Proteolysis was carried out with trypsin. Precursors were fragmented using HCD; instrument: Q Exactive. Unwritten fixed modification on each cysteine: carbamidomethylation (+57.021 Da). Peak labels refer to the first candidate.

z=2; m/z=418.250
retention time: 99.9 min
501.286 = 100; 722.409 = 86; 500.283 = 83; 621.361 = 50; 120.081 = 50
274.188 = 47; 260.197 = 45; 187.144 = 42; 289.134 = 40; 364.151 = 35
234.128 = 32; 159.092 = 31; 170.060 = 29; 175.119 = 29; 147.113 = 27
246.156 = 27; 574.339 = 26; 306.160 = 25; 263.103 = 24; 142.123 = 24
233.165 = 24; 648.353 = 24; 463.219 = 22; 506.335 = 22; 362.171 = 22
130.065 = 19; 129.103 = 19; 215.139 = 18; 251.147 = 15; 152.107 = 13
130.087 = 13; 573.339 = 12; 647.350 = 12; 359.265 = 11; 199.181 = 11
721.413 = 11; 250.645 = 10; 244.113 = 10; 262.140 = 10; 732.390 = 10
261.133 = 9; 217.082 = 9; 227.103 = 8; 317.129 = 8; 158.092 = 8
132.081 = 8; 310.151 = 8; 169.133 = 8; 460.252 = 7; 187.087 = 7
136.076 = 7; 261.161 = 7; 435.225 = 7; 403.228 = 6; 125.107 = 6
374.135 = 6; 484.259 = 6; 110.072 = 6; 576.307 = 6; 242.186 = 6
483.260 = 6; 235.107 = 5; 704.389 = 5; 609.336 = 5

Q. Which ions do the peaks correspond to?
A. y1 +K at 147.11, y2 +L at 260.20, y3 +V at 359.27, y4 +F at 506.34, y5 +D at 621.36, y6 +T at 722.41, b2 +LT at 215.14, b5 +DFV at 576.31, y1-H2O at 129.10, y1-NH3 at 130.09, y2-H2O at 242.19, a2 at 187.14, int(DFV) at 362.17, int(TDF) at 364.15, int(TDFV) at 463.22, F immonium at 120.08

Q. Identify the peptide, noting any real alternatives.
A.
  LTDFVLK (prob. 98%)